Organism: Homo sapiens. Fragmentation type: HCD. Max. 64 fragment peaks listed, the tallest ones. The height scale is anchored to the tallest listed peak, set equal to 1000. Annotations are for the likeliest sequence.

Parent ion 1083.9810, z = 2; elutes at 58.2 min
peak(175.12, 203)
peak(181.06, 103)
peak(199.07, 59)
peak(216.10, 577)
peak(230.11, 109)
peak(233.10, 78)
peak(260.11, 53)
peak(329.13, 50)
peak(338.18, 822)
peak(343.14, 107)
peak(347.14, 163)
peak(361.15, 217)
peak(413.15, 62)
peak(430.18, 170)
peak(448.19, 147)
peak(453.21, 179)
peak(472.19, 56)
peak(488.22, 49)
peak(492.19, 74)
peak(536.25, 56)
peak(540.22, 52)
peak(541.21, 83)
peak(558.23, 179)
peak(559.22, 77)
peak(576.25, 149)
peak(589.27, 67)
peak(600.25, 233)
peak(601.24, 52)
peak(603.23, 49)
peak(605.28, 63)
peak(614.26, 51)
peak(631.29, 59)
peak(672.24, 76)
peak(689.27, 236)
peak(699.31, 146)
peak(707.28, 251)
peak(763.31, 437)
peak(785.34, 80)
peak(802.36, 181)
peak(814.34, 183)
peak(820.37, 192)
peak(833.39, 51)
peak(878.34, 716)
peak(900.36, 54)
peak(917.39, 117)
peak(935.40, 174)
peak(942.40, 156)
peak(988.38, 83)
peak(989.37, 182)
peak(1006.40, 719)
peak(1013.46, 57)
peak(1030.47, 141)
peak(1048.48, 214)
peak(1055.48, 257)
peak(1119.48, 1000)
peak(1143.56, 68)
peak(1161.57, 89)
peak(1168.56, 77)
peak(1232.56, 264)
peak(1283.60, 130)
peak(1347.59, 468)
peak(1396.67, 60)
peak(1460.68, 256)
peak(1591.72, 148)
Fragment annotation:
y1 +R: 175.12
y2 +Y: 338.18
y3 +D: 453.21
y4 +M(ox): 600.25
y5 +Y: 763.31
y6 +D: 878.34
y7 +Q: 1006.40
y8 +L: 1119.48
y9 +I: 1232.56
y10 +D: 1347.59
y11 +L: 1460.68
y12 +M: 1591.72
b2 +SQ: 216.10
b3 +M: 347.14
b4 +T: 448.19
b5 +Q: 576.25
b6 +M: 707.28
b7 +L: 820.37
b8 +D: 935.40
b9 +I: 1048.48
b10 +L: 1161.57
y4-CH4SO: 536.25
y5-CH4SO: 699.31
y6-CH4SO: 814.34
y7-CH4SO: 942.40
y7-H2O: 988.38
y7-NH3: 989.37
y8-CH4SO: 1055.48
y9-CH4SO: 1168.56
y10-CH4SO: 1283.60
y11-CH4SO: 1396.67
b2-NH3: 199.07
b3-H2O: 329.13
b4-H2O: 430.18
b5-H2O: 558.23
b5-NH3: 559.22
b6-H2O: 689.27
b7-H2O: 802.36
b8-H2O: 917.39
b9-H2O: 1030.47
b10-H2O: 1143.56
int. TQ: 230.11
int. MT: 233.10
int. QM: 260.11
int. QMT-H2O: 343.14
int. QMT: 361.15
int. QMLD: 488.22
int. MTQM: 492.19
Candidates: {"SQMTQMLDILQDYM(ox)DYR": 0.99}
Theoretical neutral mass: 2165.9432 Da
Mass error: +2.0 ppm
Taxon: Homo sapiens
Stretches of unproven order: S1-Q2